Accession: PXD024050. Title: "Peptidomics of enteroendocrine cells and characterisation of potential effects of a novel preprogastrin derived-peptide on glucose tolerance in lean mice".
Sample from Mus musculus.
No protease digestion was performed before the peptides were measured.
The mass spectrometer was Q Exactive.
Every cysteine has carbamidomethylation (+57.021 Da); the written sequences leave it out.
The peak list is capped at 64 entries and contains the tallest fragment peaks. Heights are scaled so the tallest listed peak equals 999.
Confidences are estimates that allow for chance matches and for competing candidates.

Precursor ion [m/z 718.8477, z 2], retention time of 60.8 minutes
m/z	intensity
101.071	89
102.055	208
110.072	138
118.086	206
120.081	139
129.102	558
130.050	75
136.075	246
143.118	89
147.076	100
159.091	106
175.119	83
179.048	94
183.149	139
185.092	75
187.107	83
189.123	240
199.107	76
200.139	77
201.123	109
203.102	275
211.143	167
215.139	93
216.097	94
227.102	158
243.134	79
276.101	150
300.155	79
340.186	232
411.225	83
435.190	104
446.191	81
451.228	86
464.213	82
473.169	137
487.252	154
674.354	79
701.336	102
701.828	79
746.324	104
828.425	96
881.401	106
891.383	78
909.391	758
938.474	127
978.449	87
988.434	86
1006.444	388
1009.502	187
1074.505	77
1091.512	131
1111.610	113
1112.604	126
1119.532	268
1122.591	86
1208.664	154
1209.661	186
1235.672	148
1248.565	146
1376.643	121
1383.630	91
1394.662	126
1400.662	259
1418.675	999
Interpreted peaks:
118.09	y1 +V
189.12	y2 +A
446.19	b5
746.32	b8 +KGD
909.39	b9 +Y
1006.44	b10 +P
1119.53	b11 +L
1248.57	b12 +E
300.16	y3-18
487.25	y9-18^2+
891.38	b9-18
988.43	b10-18
881.40	a9
978.45	a10
340.19	PLE internal
411.23	PLEA internal
464.21	KGDY internal
102.06	Imm-E
136.08	Imm-Y
Candidate peptides:
#1 SGETAKGDYPLEAV, high
Modifications: none
Elemental formula: C62H97N15O24
Precursor error: -1.6 ppm
Matched intensity: 35%
Cleavages seen: 7 of 13
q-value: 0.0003
From protein: Pyruvate kinase PKM (Pkm, P52480)
Protein positions: 362-375
Precursor neutral mass: 1435.681 Da